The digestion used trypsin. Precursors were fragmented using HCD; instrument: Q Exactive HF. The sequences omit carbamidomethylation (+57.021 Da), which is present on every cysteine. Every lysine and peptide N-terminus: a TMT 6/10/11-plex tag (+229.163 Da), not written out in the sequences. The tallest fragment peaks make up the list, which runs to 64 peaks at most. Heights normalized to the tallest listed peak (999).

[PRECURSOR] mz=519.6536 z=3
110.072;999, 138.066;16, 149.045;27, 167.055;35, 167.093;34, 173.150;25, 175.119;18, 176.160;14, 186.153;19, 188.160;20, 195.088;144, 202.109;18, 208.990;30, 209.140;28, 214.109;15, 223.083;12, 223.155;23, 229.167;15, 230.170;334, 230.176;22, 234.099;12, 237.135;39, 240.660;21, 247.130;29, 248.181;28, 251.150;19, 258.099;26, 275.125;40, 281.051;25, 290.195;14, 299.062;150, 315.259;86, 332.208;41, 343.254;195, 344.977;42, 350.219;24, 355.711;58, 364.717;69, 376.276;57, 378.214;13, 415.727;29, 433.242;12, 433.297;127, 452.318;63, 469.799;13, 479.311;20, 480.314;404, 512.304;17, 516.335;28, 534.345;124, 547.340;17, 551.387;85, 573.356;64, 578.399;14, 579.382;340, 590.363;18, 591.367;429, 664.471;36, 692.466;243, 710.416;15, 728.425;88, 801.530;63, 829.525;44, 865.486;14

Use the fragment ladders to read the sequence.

For the precursor at m/z 519.6536 in charge state 3+, the neutral mass is 1555.939 Da.

Reading from the C-terminal end, the y series starts at water plus a proton (19.018):
y1 376.276: +357.258 = K(+229.16)
y2 433.297: +57.021 = G
y3 534.345: +101.048 = T
y4 591.367: +57.022 = G
y5 728.425: +137.058 = H
y6 865.486: +137.061 = H
From the final y ion to the full peptide (MH+): 691.46 = an unassigned stretch

The b-ion series, read from the N-terminus, with a start of 1.007 (one proton):
b1 343.254: +342.247 = L/I with the terminal +229.16
b2 480.314: +137.060 = H
b3 579.382: +99.068 = V
b4 692.466: +113.084 = L/I
b5 829.525: +137.059 = H

With a calculated mass of 1555.935 Da, IHVLHHGTGK is the matched peptide. Note that the steps do not separate L from I.

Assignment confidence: high, 99%
What each peak is:
110.072 → immonium H
591.367 → y4
480.314 → b2
579.382 → b3
230.170 → cleaved tag
692.466 → b4
343.254 → b1
195.088 → internal HG
433.297 → y2
534.345 → y3
728.425 → y5
315.259 → a1
551.387 → a3
364.717 → y5++
573.356 → y4-H2O
801.530 → a5
452.318 → a2
355.711 → y5-H2O++
376.276 → y1
829.525 → b5
275.125 → internal HH
237.135 → internal HV
664.471 → a4
167.093 → internal HG-CO
247.130 → internal HH-CO
209.140 → internal HV-CO
516.335 → y3-H2O
350.219 → internal HVL
223.155 → internal LH-CO
240.660 → b2++
251.150 → internal LH
512.304 → b7++
710.416 → y5-H2O
865.486 → y6
290.195 → b3++
433.242 → y6++